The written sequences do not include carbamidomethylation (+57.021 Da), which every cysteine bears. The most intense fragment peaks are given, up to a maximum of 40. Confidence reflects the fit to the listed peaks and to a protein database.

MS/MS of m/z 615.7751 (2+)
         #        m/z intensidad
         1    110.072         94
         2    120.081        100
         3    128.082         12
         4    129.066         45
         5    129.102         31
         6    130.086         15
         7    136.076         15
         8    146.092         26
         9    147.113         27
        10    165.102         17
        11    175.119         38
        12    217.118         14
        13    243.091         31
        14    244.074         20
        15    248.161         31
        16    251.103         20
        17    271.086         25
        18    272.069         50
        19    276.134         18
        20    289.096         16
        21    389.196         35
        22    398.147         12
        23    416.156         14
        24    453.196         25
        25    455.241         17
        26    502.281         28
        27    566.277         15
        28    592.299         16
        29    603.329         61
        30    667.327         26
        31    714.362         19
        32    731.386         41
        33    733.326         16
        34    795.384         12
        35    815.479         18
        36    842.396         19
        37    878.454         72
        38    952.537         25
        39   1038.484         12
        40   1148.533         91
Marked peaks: 120.081 = immonium F; 175.119 = y1; 271.086 = b2-H2O; 272.069 = b2-NH3; 289.096 = b2; 389.196 = y3-CH4SO; 453.196 = y3; 502.281 = y4-CH4SO; 566.277 = y4; 603.329 = y5-CH4SO; 667.327 = y5; 731.386 = y6-CH4SO; 795.384 = y6; 878.454 = y7-CH4SO; 1038.484 = y8-CH4SO
Possible sequences:
1. QCFQTIMM(+15.99)R (weak, 50%)
2. QCFQTIM(+15.99)MR (weak, 45%)
Observed mass: 1229.536 Da

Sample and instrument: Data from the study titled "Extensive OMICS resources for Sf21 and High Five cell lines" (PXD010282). The study's record names Spodoptera frugiperda and Trichoplusia ni. Recorded for this sample: strain: Sf21; material: cells; extract: tryptic peptides, high pH reversed-phase prefractionated; method: MaxQuant Andromeda peak list, HCD FTMS. Cleavage enzyme: trypsin. Charge deconvolution was applied to those fragments whose charge was readable.